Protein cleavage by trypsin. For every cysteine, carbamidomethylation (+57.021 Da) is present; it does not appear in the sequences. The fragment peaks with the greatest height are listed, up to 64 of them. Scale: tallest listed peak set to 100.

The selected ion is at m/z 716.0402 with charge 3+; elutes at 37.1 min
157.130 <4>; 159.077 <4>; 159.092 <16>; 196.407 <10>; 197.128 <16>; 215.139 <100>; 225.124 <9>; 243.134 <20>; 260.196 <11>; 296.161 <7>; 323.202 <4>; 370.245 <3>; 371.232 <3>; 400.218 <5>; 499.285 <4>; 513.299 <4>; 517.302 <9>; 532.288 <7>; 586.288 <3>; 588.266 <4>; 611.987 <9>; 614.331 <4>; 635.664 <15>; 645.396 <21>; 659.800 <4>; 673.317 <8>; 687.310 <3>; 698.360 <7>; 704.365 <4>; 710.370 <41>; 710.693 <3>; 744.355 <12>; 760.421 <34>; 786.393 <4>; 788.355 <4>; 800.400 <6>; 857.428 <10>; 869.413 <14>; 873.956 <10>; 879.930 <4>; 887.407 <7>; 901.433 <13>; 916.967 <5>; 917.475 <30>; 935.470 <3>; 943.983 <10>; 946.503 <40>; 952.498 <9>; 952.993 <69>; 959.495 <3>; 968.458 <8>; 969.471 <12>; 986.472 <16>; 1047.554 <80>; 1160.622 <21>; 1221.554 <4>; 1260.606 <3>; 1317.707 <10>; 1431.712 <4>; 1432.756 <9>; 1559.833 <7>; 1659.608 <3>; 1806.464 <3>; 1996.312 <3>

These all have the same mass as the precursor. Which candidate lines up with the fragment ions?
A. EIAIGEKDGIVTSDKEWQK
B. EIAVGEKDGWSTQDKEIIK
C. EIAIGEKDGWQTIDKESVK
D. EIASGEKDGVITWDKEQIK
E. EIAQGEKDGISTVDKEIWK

It's D: EIASGEKDGVITWDKEQIK. Matches among the b and y ions: 3 for A, 6 for B, 4 for C, 15 for D and 4 for E.

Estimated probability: 0.99
Fragment matches:
159.08: int. AS
159.09: imm(W)
215.14: a2
225.12: b2-H2O
243.13: b2
260.20: y2
296.16: b3-H2O
323.20: y5++
370.25: y3-H2O
371.23: y3-NH3
400.22: int. KDGV
499.29: y4-H2O
517.30: y4
645.40: y5
710.37: parent-NH3+++
760.42: y6
869.41: b9-H2O
879.93: b16++
887.41: b9
916.97: y16++
943.98: y17-NH3++
946.50: y7
952.50: y17++
968.46: b10-H2O
969.47: b10-NH3
986.47: b10
1047.55: y8
1160.62: y9
1559.83: y13